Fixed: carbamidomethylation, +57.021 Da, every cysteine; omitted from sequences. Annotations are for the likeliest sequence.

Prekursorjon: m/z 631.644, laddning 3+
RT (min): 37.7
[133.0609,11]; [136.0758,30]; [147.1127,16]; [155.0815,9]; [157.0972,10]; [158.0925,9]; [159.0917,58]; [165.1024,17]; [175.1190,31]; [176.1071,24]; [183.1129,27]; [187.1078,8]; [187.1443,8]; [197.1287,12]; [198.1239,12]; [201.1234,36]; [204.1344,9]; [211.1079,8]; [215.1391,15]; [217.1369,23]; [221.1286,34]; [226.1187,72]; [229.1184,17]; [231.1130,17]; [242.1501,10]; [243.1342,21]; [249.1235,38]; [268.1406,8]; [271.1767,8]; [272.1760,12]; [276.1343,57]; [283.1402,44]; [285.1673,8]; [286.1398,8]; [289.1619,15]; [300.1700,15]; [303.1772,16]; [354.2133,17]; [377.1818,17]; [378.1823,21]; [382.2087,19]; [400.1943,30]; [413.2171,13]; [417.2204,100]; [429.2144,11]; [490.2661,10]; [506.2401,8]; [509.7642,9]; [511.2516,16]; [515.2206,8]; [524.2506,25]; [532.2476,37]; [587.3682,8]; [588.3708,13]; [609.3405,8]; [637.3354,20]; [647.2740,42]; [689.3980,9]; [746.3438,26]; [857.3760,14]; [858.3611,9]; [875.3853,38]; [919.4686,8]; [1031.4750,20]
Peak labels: y3 at 417.2204, internal PQG at 283.1402, y5 at 647.2740, y7 at 875.3853, b2 at 249.1235, y4 at 532.2476, a2 at 221.1286, y3-NH3 at 400.1943, y6 at 746.3438, b4 at 524.2506, b3-H2O at 378.1823, b5 at 637.3354, y9 at 1031.4750, internal PQGV at 382.2087, internal TFQ at 377.1818, b2-H2O at 231.1130, internal PQGVE at 511.2516, y2 at 289.1619, y7-H2O at 857.3760, y1 at 133.0609, internal TFQI at 490.2661, y7-NH3 at 858.3611, b8 at 919.4686, b4-H2O at 506.2401, y4-NH3 at 515.2206, a5 at 609.3405, internal GVE at 286.1398
Peptide call: FTFQIPQGVEVDDQRN 99%
Matched intensity: 48%
Protein match: Outer-membrane lipoprotein carrier protein (lolA, A0AAW4B9J8)
Organism: Vibrio anguillarum
Measured neutral mass: 1891.910 Da
Residues the ladder does not order: F1-T2, F3-Q4, P6-Q7

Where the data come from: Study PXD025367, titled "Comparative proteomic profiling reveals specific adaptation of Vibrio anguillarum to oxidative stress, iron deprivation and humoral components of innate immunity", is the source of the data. Source species: Vibrio anguillarum. Digested with trypsin. The fragmentation method was HCD, and the measurements were made on Q Exactive.